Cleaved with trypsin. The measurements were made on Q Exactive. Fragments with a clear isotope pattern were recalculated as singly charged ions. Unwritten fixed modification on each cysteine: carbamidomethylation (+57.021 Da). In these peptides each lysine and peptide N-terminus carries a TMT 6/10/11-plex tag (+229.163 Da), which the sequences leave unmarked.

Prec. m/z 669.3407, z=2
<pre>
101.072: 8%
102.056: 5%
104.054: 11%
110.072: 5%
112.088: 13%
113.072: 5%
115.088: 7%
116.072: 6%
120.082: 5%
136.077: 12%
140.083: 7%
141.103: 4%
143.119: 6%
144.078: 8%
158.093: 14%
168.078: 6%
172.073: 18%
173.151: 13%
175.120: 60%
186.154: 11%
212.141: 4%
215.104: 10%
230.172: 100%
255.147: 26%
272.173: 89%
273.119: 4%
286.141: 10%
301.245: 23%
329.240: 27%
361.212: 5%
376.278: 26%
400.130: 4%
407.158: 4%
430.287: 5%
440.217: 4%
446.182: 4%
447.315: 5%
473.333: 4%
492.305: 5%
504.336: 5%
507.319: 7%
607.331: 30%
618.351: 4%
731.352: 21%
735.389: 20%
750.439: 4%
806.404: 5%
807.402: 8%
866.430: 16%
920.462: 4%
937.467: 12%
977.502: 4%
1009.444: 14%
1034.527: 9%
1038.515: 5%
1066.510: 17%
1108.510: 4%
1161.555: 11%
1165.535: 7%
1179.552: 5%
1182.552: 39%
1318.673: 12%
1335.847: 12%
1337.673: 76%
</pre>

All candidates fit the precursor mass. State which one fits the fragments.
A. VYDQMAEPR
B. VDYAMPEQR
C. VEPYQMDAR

The answer is A. Matches (b and y ions) = 11 for A, 5 for B and 4 for C.

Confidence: 0.99
Identified fragments:
* 101.072 = Q immonium
* 102.056 = E immonium
* 104.054 = M immonium
* 112.088 = R-NH3 immonium
* 136.077 = Y immonium
* 158.093 = y1-NH3
* 175.120 = y1
* 230.172 = intact tag
* 255.147 = y2-NH3
* 272.173 = y2
* 301.245 = a1
* 329.240 = b1
* 407.158 = internal-YDQ
* 492.305 = b2
* 607.331 = b3
* 731.352 = y6
* 735.389 = b4
* 866.430 = b5
* 937.467 = b6
* 1009.444 = y8
* 1038.515 = a7
* 1066.510 = b7
* 1337.673 = parent